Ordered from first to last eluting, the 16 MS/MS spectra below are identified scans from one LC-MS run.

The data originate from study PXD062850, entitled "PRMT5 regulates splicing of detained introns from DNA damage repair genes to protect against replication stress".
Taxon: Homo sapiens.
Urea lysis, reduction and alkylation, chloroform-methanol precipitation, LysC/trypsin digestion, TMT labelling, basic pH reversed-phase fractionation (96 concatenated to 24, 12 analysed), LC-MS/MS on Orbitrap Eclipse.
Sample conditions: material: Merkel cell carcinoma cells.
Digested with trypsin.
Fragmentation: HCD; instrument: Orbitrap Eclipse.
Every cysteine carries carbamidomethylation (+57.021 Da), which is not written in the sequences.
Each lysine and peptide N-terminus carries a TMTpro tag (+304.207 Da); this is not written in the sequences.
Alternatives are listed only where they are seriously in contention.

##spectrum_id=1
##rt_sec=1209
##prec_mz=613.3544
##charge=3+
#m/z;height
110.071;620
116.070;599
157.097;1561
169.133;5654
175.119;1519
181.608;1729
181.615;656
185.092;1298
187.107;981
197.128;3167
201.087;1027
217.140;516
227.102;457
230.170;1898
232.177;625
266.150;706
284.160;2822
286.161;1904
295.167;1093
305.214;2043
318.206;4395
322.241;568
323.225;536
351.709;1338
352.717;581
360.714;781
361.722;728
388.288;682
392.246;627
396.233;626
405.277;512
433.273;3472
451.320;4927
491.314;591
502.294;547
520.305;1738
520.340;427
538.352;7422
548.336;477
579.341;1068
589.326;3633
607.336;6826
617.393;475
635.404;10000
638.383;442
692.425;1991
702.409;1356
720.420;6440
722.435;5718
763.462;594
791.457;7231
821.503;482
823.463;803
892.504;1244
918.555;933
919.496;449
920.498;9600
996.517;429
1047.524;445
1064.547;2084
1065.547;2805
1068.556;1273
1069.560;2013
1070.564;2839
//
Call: QSSLAEPVSPSK [firm]
PTMs: only the fixed ones | Monoisotopic mass: 1837.0442 Da | Protein: A-kinase anchor protein 10, mitochondrial (AKAP10, O43572) | Protein positions: 179-190 | Residues the ladder does not order: none
Fragment annotation: {"157.097": "int SP-CO", "169.133": "int PV-CO", "185.092": "int SP", "187.107": "int VS", "197.128": "int PV", "201.087": "int AE", "227.102": "int EP", "266.150": "int PVS-H2O", "284.160": "int PVS", "305.214": "whole tag", "318.206": "y3++", "352.717": "y4-H2O++", "361.722": "y4++", "405.277": "a1", "433.273": "b1", "451.320": "y1", "502.294": "b2-H2O", "520.305": "b2", "520.340": "y2-H2O", "538.352": "y2", "579.341": "a3", "589.326": "b3-H2O", "607.336": "b3", "617.393": "y3-H2O", "635.404": "y3", "692.425": "a4", "702.409": "b4-H2O", "720.420": "b4", "722.435": "y4", "763.462": "a5", "791.457": "b5", "821.503": "y5", "892.504": "a6", "918.555": "y6", "920.498": "b6"}

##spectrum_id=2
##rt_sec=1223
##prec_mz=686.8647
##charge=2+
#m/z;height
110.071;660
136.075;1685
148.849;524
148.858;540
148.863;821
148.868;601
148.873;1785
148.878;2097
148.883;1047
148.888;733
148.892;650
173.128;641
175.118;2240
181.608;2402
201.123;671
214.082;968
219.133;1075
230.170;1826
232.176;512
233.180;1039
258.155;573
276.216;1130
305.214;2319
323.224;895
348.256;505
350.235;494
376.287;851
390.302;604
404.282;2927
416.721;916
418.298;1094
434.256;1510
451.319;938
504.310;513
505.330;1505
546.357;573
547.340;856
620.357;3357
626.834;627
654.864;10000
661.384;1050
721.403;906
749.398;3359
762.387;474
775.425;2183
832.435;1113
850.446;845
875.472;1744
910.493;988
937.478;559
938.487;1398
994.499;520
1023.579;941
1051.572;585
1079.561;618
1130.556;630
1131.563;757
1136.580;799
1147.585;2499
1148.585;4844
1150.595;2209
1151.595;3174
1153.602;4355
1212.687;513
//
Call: ELNNYIM(ox)R [good]
PTMs: oxidation on M7 | Monoisotopic mass: 1371.7141 Da | Protein: Nucleolar protein 58 (NOP58, Q9Y2X3) | Protein positions: 175-182 | Residues the ladder does not order: none
Fragment annotation: {"136.075": "immonium Y", "175.118": "y1", "258.155": "y2-CH4SO", "305.214": "whole tag", "434.256": "b1", "547.340": "b2", "654.864": "p-CH4SO++", "661.384": "b3", "762.387": "y6-CH4SO", "775.425": "b4", "875.472": "y7-CH4SO", "910.493": "a5", "938.487": "b5", "1023.579": "a6", "1051.572": "b6"}

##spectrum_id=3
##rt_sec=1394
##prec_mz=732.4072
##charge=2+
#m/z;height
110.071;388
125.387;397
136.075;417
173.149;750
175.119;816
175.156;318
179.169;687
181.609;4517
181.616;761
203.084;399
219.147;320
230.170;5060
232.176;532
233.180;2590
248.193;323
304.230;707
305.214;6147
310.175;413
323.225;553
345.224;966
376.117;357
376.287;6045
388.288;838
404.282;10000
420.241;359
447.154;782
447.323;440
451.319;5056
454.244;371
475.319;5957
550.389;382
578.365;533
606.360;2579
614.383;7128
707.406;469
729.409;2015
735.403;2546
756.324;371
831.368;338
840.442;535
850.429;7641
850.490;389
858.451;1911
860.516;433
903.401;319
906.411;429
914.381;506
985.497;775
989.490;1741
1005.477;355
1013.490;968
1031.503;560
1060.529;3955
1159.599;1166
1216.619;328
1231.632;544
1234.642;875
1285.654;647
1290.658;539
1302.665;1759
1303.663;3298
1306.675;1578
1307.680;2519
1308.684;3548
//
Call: VAMEDYK [firm]
PTMs: only the fixed ones | Monoisotopic mass: 1462.7987 Da | Protein: SURP and G-patch domain-containing protein 1 (SUGP1, Q8IWZ8) | Protein positions: 209-215 | Residues the ladder does not order: none
Fragment annotation: {"136.075": "immonium Y", "203.084": "int AM", "305.214": "whole tag", "376.117": "int MED", "376.287": "a1", "404.282": "b1", "447.154": "int AMED", "447.323": "a2", "451.319": "y1", "475.319": "b2", "578.365": "a3", "606.360": "b3", "614.383": "y2", "707.406": "a4", "729.409": "y3", "735.403": "b4", "840.442": "y4-H2O", "850.429": "b5", "858.451": "y4", "985.497": "a6", "989.490": "y5", "1013.490": "b6", "1060.529": "y6"}

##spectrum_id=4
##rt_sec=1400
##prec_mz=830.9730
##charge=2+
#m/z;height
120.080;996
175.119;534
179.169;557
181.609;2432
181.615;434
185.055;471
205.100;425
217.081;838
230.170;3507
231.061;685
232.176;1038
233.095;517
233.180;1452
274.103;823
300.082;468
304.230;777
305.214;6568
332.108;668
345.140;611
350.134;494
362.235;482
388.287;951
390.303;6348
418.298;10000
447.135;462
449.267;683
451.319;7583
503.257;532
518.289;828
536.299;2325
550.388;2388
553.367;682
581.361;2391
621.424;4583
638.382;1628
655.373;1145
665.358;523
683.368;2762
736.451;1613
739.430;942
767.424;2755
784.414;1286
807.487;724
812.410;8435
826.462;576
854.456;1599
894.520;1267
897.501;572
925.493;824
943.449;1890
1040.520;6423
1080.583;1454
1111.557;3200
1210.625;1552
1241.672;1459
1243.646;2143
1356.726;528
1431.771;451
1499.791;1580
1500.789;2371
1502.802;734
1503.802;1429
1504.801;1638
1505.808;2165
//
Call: IYGESADAVK [firm]
PTMs: only the fixed ones | Monoisotopic mass: 1659.9329 Da | Protein: RNA-binding protein FXR1 (FXR1, P51114) | Protein positions: 264-273 | Residues the ladder does not order: none
Fragment annotation: {"217.081": "int ES", "274.103": "int GES", "305.214": "whole tag", "345.140": "int GESA", "350.134": "int YGE", "390.303": "a1", "418.298": "b1", "451.319": "y1", "550.388": "y2", "553.367": "a2", "581.361": "b2", "621.424": "y3", "638.382": "b3", "736.451": "y4", "739.430": "a4", "767.424": "b4", "807.487": "y5", "826.462": "a5", "854.456": "b5", "894.520": "y6", "897.501": "a6", "925.493": "b6", "1040.520": "b7", "1080.583": "y8", "1111.557": "b8", "1210.625": "b9", "1243.646": "y9"}

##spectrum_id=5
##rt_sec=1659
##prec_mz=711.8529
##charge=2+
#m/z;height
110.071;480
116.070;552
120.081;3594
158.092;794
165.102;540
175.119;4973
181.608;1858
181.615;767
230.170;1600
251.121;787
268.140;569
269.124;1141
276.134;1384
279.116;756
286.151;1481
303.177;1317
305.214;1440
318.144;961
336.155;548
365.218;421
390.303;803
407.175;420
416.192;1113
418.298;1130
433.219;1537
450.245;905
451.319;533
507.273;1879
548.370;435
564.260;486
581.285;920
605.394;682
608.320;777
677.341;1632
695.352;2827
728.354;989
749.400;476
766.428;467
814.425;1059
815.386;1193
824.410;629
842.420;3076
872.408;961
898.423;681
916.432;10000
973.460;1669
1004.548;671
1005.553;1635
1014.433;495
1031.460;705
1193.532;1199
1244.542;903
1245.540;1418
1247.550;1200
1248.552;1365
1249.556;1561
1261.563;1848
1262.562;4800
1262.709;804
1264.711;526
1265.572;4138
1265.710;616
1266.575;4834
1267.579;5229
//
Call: SDTSFMFQR [firm]
PTMs: only the fixed ones | Monoisotopic mass: 1421.6934 Da | Protein: Annexin A4 (ANXA4, P09525) | Protein positions: 142-150 | Residues the ladder does not order: none
Fragment annotation: {"120.081": "immonium F", "158.092": "y1-NH3", "175.119": "y1", "251.121": "int FM-CO", "276.134": "int FQ", "279.116": "int FM", "286.151": "y2-NH3", "303.177": "y2", "305.214": "whole tag", "318.144": "int TSF-H2O", "336.155": "int TSF", "407.175": "int MFQ", "433.219": "y3-NH3", "450.245": "y3", "507.273": "b2", "564.260": "y4-NH3", "581.285": "y4", "608.320": "b3", "677.341": "b4-H2O", "695.352": "b4", "728.354": "y5", "814.425": "a5", "815.386": "y6", "824.410": "b5-H2O", "842.420": "b5", "898.423": "y7-H2O", "916.432": "y7", "973.460": "b6", "1014.433": "y8-NH3", "1031.460": "y8"}

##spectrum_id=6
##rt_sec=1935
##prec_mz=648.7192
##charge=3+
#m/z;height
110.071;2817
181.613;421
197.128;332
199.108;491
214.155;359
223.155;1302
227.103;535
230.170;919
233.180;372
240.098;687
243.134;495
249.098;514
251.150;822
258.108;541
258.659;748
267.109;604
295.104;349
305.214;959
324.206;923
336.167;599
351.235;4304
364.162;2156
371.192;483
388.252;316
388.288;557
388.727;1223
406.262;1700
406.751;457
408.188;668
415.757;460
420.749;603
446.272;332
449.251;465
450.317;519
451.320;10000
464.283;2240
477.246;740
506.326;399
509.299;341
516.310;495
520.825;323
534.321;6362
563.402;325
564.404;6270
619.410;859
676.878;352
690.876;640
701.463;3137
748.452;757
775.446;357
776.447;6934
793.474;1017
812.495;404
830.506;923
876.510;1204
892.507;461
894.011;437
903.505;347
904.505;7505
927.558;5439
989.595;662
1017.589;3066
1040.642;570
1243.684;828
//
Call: TQLEQLPEHIK [firm]
PTMs: only the fixed ones | Monoisotopic mass: 1943.1337 Da | Protein: Small ribosomal subunit protein uS10m (MRPS10, P82664) | Protein positions: 175-185 | Residues the ladder does not order: L3-E4
Fragment annotation: {"110.071": "immonium H", "199.108": "int PE-CO", "223.155": "int HI-CO", "227.103": "int PE", "240.098": "int EQ-H2O", "243.134": "int LE", "249.098": "int EH-H2O", "251.150": "int HI", "258.108": "int EQ", "267.109": "int EH", "305.214": "whole tag", "351.235": "y3++", "364.162": "int PEH", "371.192": "int QLE", "406.262": "b1", "406.751": "y4-H2O++", "415.757": "y4++", "451.320": "y1", "464.283": "y5++", "477.246": "int LPEH", "506.326": "a2", "516.310": "b2-H2O", "520.825": "y6++", "534.321": "b2", "564.404": "y2", "619.410": "a3", "690.876": "b9++", "701.463": "y3", "748.452": "a4", "776.447": "b4", "812.495": "y4-H2O", "830.506": "y4", "876.510": "a5", "904.505": "b5", "927.558": "y5", "989.595": "a6", "1017.589": "b6", "1040.642": "y6", "1243.684": "b8"}

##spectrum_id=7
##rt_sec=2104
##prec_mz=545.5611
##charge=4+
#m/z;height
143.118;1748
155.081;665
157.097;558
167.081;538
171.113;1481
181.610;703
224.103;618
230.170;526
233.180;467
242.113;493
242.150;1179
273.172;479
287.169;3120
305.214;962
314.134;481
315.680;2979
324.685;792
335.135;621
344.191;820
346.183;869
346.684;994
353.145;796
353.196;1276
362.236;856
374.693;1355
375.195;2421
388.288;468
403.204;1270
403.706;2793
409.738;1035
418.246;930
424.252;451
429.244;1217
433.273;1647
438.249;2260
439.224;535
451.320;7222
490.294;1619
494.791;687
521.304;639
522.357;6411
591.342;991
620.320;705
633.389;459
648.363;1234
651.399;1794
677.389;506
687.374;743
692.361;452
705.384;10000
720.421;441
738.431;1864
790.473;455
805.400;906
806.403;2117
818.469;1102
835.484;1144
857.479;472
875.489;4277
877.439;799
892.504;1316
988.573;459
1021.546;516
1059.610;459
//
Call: GAGTGGLGLAVEGPSEAK [firm]
PTMs: only the fixed ones | Monoisotopic mass: 2178.2141 Da | Protein: Filamin-A (FLNA, P21333) | Protein positions: 1382-1399 | Residues the ladder does not order: none
Fragment annotation: {"143.118": "int GL-CO", "155.081": "int GP", "171.113": "int GL", "224.103": "int GPS-H2O", "242.113": "int GPS", "242.150": "int GLA", "305.214": "whole tag", "314.134": "int PSE", "362.236": "b1", "418.246": "y5++", "433.273": "b2", "451.320": "y1", "490.294": "b3", "522.357": "y2", "591.342": "b4", "633.389": "y3-H2O", "648.363": "b5", "651.399": "y3", "677.389": "a6", "687.374": "b6-H2O", "705.384": "b6", "720.421": "y4-H2O", "738.431": "y4", "790.473": "a7", "818.469": "b7", "835.484": "y5", "857.479": "b8-H2O", "875.489": "b8", "892.504": "y6", "988.573": "b9", "1021.546": "y7", "1059.610": "b10"}

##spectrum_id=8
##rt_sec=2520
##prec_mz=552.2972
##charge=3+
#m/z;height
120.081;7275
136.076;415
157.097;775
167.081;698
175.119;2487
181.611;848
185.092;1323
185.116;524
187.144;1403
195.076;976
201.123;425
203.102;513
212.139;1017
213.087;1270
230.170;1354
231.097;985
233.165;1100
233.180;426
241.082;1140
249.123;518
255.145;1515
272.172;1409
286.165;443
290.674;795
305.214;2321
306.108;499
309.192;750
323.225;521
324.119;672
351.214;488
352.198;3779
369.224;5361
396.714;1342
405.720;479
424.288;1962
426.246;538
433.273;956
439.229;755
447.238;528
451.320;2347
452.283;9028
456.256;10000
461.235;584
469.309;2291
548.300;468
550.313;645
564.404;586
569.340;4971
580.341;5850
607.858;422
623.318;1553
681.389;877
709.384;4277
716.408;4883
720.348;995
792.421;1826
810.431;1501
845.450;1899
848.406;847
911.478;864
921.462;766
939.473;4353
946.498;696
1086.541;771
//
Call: FQETEFLSPPR [firm]
PTMs: only the fixed ones | Monoisotopic mass: 1653.8687 Da | Protein: Lamina-associated polypeptide 2, isoform alpha (TMPO, P42166) | Protein positions: 417-427 | Residues the ladder does not order: none
Fragment annotation: {"120.081": "immonium F", "157.097": "int SP-CO", "167.081": "int SP-H2O", "175.119": "y1", "185.092": "int SP", "185.116": "y3++", "201.123": "int LS", "203.102": "int ET-CO", "213.087": "int ET-H2O", "231.097": "int ET", "255.145": "y2-NH3", "272.172": "y2", "305.214": "whole tag", "351.214": "y3-H2O", "352.198": "y3-NH3", "369.224": "y3", "424.288": "a1", "439.229": "y4-NH3", "452.283": "b1", "456.256": "y4", "569.340": "y5", "580.341": "b2", "681.389": "a3", "709.384": "b3", "716.408": "y6", "792.421": "b4-H2O", "810.431": "b4", "845.450": "y7", "911.478": "a5", "921.462": "b5-H2O", "939.473": "b5", "946.498": "y8", "1086.541": "b6"}

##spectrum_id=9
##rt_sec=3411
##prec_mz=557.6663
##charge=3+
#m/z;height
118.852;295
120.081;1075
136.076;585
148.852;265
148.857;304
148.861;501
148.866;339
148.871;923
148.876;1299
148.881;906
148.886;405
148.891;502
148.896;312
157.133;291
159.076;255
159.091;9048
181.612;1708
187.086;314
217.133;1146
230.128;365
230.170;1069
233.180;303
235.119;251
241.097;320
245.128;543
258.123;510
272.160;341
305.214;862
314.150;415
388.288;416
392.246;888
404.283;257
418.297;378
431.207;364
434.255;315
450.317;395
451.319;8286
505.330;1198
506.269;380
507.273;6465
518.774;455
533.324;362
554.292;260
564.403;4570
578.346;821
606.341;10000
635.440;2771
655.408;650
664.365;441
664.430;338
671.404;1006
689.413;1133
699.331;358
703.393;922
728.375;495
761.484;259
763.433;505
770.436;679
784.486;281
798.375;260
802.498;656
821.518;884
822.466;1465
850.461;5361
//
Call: SDVPFWAIK [firm]
PTMs: only the fixed ones | Monoisotopic mass: 1669.9689 Da | Protein: Cathepsin F (CTSF, Q9UBX1) | Protein positions: 442-450 | Residues the ladder does not order: none
Fragment annotation: {"120.081": "immonium F", "159.091": "immonium W", "217.133": "int PF-CO", "230.128": "int WA-CO", "245.128": "int PF", "258.123": "int WA", "305.214": "whole tag", "392.246": "b1", "431.207": "int PFW", "451.319": "y1", "507.273": "b2", "533.324": "y6++", "564.403": "y2", "578.346": "a3", "606.341": "b3", "635.440": "y3", "703.393": "b4", "821.518": "y4", "822.466": "a5", "850.461": "b5"}

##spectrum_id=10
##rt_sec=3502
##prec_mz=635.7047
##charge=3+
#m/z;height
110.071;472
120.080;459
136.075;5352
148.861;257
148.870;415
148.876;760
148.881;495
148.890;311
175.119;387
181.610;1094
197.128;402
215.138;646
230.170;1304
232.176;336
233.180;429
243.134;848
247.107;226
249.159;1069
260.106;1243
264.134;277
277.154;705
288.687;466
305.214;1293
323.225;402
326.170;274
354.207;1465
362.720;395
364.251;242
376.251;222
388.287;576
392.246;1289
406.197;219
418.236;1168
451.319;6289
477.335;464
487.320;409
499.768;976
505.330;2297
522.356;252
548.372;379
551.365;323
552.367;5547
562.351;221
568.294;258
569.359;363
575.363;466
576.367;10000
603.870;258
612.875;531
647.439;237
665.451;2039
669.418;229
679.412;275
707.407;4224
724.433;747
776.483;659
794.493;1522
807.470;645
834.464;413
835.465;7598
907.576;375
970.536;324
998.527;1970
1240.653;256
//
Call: SIAMQYLELTK [firm]
PTMs: only the fixed ones | Monoisotopic mass: 1904.0938 Da | Protein: von Willebrand factor A domain-containing protein 8 (VWA8, A3KMH1) | Protein positions: 118-128 | Residues the ladder does not order: none
Fragment annotation: {"136.075": "immonium Y", "197.128": "int LT-H2O", "215.138": "int LT", "243.134": "int LE", "249.159": "int YL-CO", "260.106": "int MQ", "277.154": "int YL", "305.214": "whole tag", "364.251": "a1", "392.246": "b1", "406.197": "int YLE", "451.319": "y1", "477.335": "a2", "487.320": "b2-H2O", "505.330": "b2", "548.372": "a3", "552.367": "y2", "576.367": "b3", "647.439": "y3-H2O", "665.451": "y3", "679.412": "a4", "707.407": "b4", "776.483": "y4-H2O", "794.493": "y4", "807.470": "a5", "835.465": "b5", "907.576": "y5", "970.536": "a6", "998.527": "b6", "1240.653": "b8"}

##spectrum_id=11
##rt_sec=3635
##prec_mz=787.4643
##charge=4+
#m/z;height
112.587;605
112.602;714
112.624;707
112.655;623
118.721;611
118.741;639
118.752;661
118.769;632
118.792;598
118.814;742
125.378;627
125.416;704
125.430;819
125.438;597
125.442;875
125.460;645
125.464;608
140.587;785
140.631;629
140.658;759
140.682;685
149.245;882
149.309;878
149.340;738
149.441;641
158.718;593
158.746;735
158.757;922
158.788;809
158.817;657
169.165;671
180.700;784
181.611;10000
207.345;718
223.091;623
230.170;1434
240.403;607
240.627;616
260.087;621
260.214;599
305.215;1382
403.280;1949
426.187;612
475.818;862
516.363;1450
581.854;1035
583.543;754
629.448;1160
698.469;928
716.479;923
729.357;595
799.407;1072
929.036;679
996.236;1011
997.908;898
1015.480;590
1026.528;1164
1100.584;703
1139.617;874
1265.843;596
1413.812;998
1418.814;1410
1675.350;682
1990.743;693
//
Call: NVKPDQWVKLNLGTVGFYR [good]
PTMs: only the fixed ones | Monoisotopic mass: 3145.8222 Da | Protein: Puromycin-sensitive aminopeptidase (NPEPPS, P55786) | Protein positions: 572-590 | Residues the ladder does not order: N1-K3, P4-D5, W7-K9, N11-L12, G13-R19
Fragment annotation: {"305.215": "whole tag", "475.818": "b3++", "581.854": "b5++", "799.407": "y7", "929.036": "y13++", "1026.528": "y9", "1139.617": "y10"}

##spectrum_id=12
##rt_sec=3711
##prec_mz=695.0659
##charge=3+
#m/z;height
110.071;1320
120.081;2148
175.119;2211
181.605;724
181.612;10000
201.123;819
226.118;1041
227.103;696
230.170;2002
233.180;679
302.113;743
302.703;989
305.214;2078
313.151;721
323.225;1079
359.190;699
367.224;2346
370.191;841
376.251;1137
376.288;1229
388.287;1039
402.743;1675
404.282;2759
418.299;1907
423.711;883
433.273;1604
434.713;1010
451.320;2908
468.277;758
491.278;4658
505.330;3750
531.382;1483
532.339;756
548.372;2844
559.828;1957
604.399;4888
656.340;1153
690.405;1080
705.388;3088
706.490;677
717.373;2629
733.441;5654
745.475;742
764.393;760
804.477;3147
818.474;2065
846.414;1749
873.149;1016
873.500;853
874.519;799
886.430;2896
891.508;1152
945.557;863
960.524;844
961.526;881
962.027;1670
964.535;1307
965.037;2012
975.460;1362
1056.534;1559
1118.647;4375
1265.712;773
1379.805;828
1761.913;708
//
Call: VWDLFPEADKVR [firm]
PTMs: only the fixed ones | Monoisotopic mass: 2082.1759 Da | Residues the ladder does not order: W2-D3, P6-D9, K10-V11
Fragment annotation: {"120.081": "immonium F", "175.119": "y1", "305.214": "whole tag", "376.288": "a1", "404.282": "b1", "559.828": "y7++", "705.388": "b3", "706.490": "y3", "818.474": "b4", "1118.647": "y7", "1265.712": "y8"}

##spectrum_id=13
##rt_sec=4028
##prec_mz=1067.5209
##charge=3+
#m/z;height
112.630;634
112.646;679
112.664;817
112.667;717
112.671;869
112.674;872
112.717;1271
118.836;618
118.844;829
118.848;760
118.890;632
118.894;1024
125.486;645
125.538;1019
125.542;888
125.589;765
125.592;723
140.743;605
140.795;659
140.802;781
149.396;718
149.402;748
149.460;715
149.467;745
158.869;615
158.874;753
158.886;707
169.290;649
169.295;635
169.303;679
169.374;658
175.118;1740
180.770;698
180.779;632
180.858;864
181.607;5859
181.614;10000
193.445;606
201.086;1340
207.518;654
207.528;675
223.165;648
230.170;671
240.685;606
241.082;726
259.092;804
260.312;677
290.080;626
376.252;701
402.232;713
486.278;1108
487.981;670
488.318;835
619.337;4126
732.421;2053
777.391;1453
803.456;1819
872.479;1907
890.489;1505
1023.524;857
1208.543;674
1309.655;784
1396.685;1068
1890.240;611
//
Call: AENIASVEEAEEDLSGTQFVCETVIR [good]
PTMs: only the fixed ones | Monoisotopic mass: 3199.5515 Da | Protein: Next to BRCA1 gene 1 protein (NBR1, Q14596) | Protein positions: 630-655 | Residues the ladder does not order: E2-N3, V7-L14, G16-Q18, F19-V20, C21-E22, T23-I25
Fragment annotation: {"175.118": "y1", "376.252": "b1", "488.318": "y4", "619.337": "b3", "732.421": "b4", "777.391": "y6", "803.456": "b5", "872.479": "b6-H2O", "890.489": "b6", "1023.524": "y8", "1309.655": "y11", "1396.685": "y12"}

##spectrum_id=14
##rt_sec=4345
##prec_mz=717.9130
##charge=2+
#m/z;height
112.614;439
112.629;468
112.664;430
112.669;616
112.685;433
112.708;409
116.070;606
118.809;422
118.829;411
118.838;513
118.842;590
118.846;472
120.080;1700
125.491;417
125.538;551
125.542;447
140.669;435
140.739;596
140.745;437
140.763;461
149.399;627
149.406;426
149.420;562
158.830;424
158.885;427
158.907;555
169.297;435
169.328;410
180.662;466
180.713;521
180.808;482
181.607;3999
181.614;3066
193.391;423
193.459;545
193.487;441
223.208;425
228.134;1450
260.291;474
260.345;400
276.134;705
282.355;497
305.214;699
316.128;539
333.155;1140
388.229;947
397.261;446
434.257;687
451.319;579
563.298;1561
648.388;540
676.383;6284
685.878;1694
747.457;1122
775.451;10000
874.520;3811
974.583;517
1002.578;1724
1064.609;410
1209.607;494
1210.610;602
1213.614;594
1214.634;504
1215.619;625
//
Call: EELVVQFGIP [firm]
PTMs: only the fixed ones | Monoisotopic mass: 1433.8091 Da | Protein: Ragulator complex protein LAMTOR1 (LAMTOR1, Q6IAA8) | Protein positions: 152-161 | Residues the ladder does not order: F7-I9
Fragment annotation: {"116.070": "y1", "120.080": "immonium F", "228.134": "int VQ", "276.134": "int QF", "305.214": "whole tag", "333.155": "int QFG", "434.257": "b1", "563.298": "b2", "648.388": "a3", "676.383": "b3", "747.457": "a4", "775.451": "b4", "874.520": "b5", "974.583": "a6", "1002.578": "b6"}

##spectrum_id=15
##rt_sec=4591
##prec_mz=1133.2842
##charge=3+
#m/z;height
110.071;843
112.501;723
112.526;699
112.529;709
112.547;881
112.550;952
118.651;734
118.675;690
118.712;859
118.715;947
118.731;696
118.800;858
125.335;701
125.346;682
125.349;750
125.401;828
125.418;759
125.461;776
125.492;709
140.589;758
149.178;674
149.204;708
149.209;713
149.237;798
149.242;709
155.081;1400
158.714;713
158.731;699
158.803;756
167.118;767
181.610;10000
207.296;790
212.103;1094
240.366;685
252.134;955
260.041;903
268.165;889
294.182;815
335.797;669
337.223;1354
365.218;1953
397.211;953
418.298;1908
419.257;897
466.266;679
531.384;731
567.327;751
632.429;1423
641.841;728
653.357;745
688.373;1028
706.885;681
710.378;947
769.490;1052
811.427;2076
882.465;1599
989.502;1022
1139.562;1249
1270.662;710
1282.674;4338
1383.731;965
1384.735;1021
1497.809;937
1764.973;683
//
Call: NFSGTASTSLLGPPPGLLTPPVATELSQNAR [good]
PTMs: only the fixed ones | Monoisotopic mass: 3396.8214 Da | Protein: Cell cycle and apoptosis regulator protein 2 (CCAR2, Q8N163) | Protein positions: 17-47 | Residues the ladder does not order: F2-S3, S7-L10, G12-T19, P20-V22, A23-E25, L26-R31
Fragment annotation: {"252.134": "int GPP", "268.165": "int LGP", "294.182": "int PPV", "365.218": "int LGPP", "419.257": "b1", "466.266": "int PPVAT", "641.841": "y12++", "653.357": "b3", "688.373": "y6", "710.378": "b4", "811.427": "b5", "882.465": "b6", "989.502": "y9", "1139.562": "b9-H2O", "1270.662": "b10", "1282.674": "y12", "1383.731": "b11", "1384.735": "b11 iso1"}

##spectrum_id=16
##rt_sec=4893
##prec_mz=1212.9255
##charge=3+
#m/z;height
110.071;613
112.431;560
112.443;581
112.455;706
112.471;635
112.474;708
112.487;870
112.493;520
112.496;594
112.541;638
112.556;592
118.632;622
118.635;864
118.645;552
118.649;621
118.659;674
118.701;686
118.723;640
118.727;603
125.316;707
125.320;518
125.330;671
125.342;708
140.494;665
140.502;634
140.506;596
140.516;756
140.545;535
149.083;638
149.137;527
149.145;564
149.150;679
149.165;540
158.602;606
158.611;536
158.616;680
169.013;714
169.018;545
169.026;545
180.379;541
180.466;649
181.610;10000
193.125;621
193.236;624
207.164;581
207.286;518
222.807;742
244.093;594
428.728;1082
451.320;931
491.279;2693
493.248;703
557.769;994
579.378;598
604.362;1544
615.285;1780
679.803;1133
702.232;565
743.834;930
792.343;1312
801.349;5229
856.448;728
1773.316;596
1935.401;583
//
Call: ADLHDEEDEQDILLAQDLEDMWEQK [good]
PTMs: only the fixed ones | Monoisotopic mass: 3635.7434 Da | Protein: Large ribosomal subunit protein mL46 (MRPL46, Q9H2W6) | Protein positions: 103-127 | Residues the ladder does not order: A1-D2, H4-D5, I12-E23
Fragment annotation: {"110.071": "immonium H", "428.728": "b5++", "451.320": "y1", "491.279": "b2", "493.248": "b6++", "557.769": "b7++", "579.378": "y2", "604.362": "b3", "615.285": "b8++", "679.803": "b9++", "743.834": "b10++", "792.343": "b11-H2O++", "801.349": "b11++", "856.448": "b5"}